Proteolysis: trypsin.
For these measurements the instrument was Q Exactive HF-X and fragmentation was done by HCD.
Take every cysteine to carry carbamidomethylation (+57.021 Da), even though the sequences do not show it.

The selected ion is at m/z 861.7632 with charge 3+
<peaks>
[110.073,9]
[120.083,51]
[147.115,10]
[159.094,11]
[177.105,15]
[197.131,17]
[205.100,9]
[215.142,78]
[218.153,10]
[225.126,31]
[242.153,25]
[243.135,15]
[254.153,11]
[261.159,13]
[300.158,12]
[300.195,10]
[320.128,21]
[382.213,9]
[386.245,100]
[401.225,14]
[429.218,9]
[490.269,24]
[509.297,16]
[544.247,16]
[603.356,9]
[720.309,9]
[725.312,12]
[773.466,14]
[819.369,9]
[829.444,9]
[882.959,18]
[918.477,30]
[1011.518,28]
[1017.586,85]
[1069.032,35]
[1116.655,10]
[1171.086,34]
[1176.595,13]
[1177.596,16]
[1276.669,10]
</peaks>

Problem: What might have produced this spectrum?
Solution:
1. ELGFDWADQMHHVPFGLITQGGK (prob. 0.99)

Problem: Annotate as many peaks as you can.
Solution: immonium H (110.073); immonium F (120.083); y1 (147.115); immonium W (159.094); GF-CO internal (177.105); VP internal (197.131); GF internal (205.100); a2 (215.142); b2-H2O (225.126); b2 (243.135); y3 (261.159); b3 (300.158); GFD internal (320.128); VPFG internal (401.225); b4-H2O (429.218); y5 (490.269); y10^2 (509.297); b5-H2O (544.247); y6 (603.356); b12-H2O^2 (725.312); y8 (773.466); y16^2 (882.959); y17^2 (918.477); y18^2 (1011.518); y10 (1017.586); y19^2 (1069.032); y11 (1116.655); y21^2 (1171.086)

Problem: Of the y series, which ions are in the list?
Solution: y1, y3, y5, y6, y8, y10, y11, y16, y17, y18, y19 and y21.

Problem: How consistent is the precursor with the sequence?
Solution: The deviation from the calculated m/z of 861.7532 is +11.7 ppm.

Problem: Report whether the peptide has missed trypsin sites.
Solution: None.

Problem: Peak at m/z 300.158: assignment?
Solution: That's b3 at m/z 300.158, in other words the first 3 residues (ELG), charge 1+.